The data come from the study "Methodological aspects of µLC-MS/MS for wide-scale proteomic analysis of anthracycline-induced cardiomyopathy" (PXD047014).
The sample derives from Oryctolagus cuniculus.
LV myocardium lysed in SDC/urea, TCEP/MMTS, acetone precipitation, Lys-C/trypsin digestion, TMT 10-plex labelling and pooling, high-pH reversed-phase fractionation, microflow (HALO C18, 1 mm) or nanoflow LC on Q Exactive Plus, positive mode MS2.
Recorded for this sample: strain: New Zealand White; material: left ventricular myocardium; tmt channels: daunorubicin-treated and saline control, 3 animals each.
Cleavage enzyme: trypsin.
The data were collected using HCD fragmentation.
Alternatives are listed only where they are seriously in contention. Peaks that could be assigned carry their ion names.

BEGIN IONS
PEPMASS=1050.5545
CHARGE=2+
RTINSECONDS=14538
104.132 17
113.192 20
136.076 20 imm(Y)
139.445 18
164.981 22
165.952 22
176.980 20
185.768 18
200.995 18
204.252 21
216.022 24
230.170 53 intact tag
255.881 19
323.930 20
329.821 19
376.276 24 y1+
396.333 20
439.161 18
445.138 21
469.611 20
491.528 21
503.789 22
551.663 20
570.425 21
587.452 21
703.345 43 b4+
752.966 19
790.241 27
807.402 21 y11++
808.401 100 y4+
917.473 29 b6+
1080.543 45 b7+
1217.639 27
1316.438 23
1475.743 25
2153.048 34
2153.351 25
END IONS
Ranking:
1) [TMT6plex]-QESEITYLVPWC[Methylthio]K[TMT6plex] [0.98]
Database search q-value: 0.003; Protein: Nipsnap homolog 3A (NIPSNAP3A, G1SU01); Protein positions: 124-136; Observed mass: 2099.094 Da; Order not fixed by the main ion series: Q1-E2, S3-E4, I5-T6, L8-V9, P10-C12